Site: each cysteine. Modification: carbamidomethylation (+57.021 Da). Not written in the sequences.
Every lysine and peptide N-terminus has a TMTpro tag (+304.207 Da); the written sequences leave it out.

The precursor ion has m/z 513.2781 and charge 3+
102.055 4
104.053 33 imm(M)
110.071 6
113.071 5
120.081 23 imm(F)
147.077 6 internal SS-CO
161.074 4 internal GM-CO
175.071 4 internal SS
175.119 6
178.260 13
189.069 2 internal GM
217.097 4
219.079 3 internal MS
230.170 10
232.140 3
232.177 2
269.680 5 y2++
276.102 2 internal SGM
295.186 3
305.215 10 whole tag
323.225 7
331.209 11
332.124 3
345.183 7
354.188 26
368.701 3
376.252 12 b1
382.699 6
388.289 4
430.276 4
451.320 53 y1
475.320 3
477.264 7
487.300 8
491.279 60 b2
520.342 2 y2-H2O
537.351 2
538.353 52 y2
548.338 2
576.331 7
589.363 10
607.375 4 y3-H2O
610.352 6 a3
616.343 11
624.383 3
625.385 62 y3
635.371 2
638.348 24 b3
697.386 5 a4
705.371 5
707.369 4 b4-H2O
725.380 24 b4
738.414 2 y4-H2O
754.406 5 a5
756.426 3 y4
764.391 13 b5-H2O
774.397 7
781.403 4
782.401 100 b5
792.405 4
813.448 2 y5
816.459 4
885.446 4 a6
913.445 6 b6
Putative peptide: ADFSGMSSK
Est. probability: 99%
Elemental formula: C54[13C]14H110N12[15N]4O21S
Monoisotopic mass: 1536.8103 Da
Explained intensity: 72%
Bond coverage: 8 of 8
Observed mass: 1536.812 Da
Order not fixed by the main ion series: none

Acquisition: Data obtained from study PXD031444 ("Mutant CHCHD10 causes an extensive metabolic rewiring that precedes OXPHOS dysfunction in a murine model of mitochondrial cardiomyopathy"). The sample was sourced from Mus musculus. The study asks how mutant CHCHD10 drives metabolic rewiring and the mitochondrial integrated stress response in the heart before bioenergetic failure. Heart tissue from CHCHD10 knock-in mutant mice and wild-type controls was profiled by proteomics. Protease used: trypsin. These are HCD spectra acquired on Orbitrap Fusion Lumos.